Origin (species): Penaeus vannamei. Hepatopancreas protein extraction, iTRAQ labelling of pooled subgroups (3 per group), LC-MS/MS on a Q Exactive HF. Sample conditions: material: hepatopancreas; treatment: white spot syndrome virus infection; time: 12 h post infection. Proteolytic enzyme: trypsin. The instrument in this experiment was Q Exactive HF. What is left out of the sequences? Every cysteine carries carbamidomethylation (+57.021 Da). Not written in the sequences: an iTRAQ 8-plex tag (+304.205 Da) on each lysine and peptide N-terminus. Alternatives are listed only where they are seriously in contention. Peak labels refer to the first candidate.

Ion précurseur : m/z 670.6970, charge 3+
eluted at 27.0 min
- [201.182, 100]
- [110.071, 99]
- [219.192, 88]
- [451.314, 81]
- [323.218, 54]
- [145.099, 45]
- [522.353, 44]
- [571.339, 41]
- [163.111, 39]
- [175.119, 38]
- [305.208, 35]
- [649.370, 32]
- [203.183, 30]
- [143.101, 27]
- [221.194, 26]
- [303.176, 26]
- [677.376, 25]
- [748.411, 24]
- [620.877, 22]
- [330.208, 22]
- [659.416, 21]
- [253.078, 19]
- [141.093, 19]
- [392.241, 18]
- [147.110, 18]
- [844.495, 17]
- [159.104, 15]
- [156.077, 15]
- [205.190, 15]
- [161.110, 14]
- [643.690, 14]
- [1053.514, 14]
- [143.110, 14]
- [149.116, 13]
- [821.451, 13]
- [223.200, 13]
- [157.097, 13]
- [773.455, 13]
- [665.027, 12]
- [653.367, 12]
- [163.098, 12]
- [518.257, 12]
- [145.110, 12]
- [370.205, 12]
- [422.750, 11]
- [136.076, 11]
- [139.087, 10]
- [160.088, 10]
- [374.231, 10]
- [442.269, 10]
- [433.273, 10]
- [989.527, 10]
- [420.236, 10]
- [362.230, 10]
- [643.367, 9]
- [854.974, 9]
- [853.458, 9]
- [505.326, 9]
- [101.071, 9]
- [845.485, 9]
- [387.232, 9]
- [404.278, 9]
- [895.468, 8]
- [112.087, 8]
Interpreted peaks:
y1 +K: 451.314
y2 +A: 522.353
y3 +H: 659.416
y3++: 330.208
y4 +N: 773.455
y4++: 387.232
y5 +A: 844.495
y5++: 422.750
b1 +S: 392.241
b2 +L: 505.326
b4 +GD: 677.376
b5 +A: 748.411
b8 +M[Oxidation]TG: 1053.514
precursor-CH4SO+++: 649.370
precursor-NH3+++: 665.027
H immonium: 110.071
Assignment: SLGDAM[Oxidation]TGIANHAK
Probability correct: 99%
Other possibilities: none
Elemental formula: C71[13C]14H144N24[15N]2O27S | Precursor mass error: -6.6 ppm | Intensity explained: 31% | Backbone bonds with an ion: 10 of 13 | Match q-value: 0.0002 | Protein match: Talin-1 (C7M84_017128, A0A423SL60) | Neutral mass: 2009.069 Da